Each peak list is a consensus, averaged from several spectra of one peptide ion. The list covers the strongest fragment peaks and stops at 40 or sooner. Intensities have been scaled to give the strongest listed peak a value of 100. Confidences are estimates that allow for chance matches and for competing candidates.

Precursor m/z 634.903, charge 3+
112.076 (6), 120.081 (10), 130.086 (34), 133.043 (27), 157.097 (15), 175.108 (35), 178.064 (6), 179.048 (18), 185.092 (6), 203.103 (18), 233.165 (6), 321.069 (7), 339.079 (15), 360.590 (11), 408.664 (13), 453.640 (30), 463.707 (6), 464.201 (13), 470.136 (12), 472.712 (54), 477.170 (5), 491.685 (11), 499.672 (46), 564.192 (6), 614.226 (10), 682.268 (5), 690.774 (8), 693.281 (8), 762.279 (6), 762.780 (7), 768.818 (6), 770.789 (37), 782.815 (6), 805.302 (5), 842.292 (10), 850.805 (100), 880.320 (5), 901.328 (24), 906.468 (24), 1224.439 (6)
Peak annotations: {"179.048": "y1 +C(+57.02)", "339.079": "y2 +C(+57.02)", "564.192": "y4 +PQ", "880.320": "y6 +C(+57.02)R", "1224.439": "y9 +PSC(+57.02)", "690.774": "y10++ +R", "770.789": "y11++ +C(+57.02)", "850.805": "y12++ +C(+57.02)", "901.328": "y13++ +T", "203.103": "b2 +TT", "782.815": "b12++", "321.069": "y2-H2O", "762.279": "y11-NH3++", "842.292": "y12-NH3++", "185.092": "b2-H2O", "175.108": "a2", "477.170": "internal C(+57.02)C(+57.02)R", "133.043": "immonium C(cam)", "762.780": "y11-NH3++ isotope"}
Sequences that fit:
#1 TTC(+57.02)C(+57.02)RPSC(+57.02)C(+57.02)RPQC(+57.02)C(+57.02), probability 0.99
Elemental formula: C68H115N27O25S6 | Intensity explained: 51% | Backbone bonds with an ion: 9 of 13 | From protein: Keratin-associated protein 4-4 (KRTAP4-4, Q9BYR3) | Species: Homo sapiens

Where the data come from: The sample was obtained from Homo sapiens. Fragmentation type: HCD.